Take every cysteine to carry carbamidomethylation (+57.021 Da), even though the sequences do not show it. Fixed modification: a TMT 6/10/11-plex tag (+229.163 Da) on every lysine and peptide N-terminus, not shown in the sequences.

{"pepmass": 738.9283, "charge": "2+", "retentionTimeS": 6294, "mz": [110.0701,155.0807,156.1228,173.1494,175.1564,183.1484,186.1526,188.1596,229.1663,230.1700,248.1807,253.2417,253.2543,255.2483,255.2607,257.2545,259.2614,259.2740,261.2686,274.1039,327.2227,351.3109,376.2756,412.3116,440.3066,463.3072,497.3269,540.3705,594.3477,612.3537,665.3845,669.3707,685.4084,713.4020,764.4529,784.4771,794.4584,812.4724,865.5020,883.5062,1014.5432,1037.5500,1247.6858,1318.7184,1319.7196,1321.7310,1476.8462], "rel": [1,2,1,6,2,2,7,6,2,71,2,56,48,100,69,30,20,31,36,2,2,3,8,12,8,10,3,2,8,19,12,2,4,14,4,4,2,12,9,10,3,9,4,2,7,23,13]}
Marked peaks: y1 376.2756, y2 463.3072, y3 594.3477, y4 665.3845, y5 764.4529, y6 865.5020, y8 1037.5500, b1 327.2227, b2 440.3066, b3 497.3269, b4 612.3537, b5 713.4020, b6 812.4724, b7 883.5062, b8 1014.5432, b6-H2O 794.4584, a2 412.3116, a5 685.4084, a6 784.4771, prec 1476.8462, GDT internal 274.1039, whole tag 230.1700
Possible sequences:
1) PIGDTVAMSK (confidence 0.99)
Formula: C59[13C]8H115N13[15N]2O19S | Mass error: -0.2 ppm | Bonds covered: 9 of 9 | Organism: Mytilus galloprovincialis | Measured neutral mass: 1475.842 Da

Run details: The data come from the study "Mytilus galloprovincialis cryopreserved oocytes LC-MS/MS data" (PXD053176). The sample material stems from Mytilus galloprovincialis. Sample conditions: material: oocytes; multiplexed conditions: seawater control, DMSO 1.5 M, ethylene glycol 1.5 M, each cryoprotectant with flash freezing or monitored slow freezing; fraction: 5. The enzyme used for digestion was trypsin. Measured on LTQ Orbitrap Elite.